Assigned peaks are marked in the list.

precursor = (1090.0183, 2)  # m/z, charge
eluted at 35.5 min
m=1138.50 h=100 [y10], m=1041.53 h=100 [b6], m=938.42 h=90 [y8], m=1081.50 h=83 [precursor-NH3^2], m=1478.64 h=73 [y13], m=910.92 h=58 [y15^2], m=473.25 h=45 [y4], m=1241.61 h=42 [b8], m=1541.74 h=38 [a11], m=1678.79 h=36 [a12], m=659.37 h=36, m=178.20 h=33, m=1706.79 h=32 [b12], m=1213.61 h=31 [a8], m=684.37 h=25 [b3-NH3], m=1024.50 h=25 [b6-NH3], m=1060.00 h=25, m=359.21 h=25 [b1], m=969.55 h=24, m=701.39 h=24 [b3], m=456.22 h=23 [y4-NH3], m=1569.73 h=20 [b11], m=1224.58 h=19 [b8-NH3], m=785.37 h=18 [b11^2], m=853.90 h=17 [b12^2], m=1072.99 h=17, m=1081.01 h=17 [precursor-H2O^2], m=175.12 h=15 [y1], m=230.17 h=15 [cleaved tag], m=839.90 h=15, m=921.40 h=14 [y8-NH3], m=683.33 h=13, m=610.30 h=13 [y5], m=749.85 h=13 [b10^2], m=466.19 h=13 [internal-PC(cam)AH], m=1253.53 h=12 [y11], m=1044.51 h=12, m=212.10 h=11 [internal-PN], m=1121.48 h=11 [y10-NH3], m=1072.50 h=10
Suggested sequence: (tmt)-EWRPQDAEPC(cam)AHPNSR
Est. probability: 0.99
Also possible: none found
Modifications: a TMT 6/10/11-plex tag on the N-terminus and carbamidomethylation on C10 | Molecular formula: C89[13C]4H140N29[15N]O29S | Intensity explained: 85% | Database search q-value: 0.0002 | Measured neutral mass: 2178.022 Da | Residues the ladder does not order: W2-R3, P4-Q5, A7-E8, P9-C10, P13-S15

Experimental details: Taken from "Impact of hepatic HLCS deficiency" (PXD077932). Organism of origin: Mus musculus. Sample details: run type: fraction series; material: liver; genotype: Hlcs floxed; time: 24 h fasted; tmt mix: eGFP-injected control and iCre-injected Hlcs liver knockout; fraction: 24. Protease for the digest: trypsin. Instrument and fragmentation method: Orbitrap Fusion Lumos, HCD.